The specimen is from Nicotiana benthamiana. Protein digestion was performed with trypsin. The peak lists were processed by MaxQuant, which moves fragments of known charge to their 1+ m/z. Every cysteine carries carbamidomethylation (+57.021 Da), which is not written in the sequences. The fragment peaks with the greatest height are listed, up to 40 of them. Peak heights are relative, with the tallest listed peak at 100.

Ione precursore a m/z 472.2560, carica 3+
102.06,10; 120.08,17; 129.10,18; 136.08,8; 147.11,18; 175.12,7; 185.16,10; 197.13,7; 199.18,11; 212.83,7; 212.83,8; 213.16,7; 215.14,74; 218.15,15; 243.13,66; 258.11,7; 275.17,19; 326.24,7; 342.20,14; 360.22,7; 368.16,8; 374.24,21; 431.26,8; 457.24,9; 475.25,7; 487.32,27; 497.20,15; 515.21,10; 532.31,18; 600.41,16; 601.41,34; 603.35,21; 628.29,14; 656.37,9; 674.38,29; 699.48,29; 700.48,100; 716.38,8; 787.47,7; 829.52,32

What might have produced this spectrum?
EGAQEIIAATAAAAK, 99%

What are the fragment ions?
mz,ion
674.38,y8
603.35,y7
129.10,y1-H2O
532.31,y6
147.11,y1
497.20,b5-H2O
218.15,y2
628.29,b6
515.21,b5
102.06,a1
656.37,y8-H2O
431.26,y5
368.16,b4-H2O
787.47,y9
360.22,y4
258.11,b3

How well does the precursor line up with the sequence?
That is an error of -0.1 ppm, since the calculated m/z is 472.2561.

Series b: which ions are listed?
b3, b5 and b6.

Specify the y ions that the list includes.
y1, y2, y4, y5, y6, y7, y8 and y9.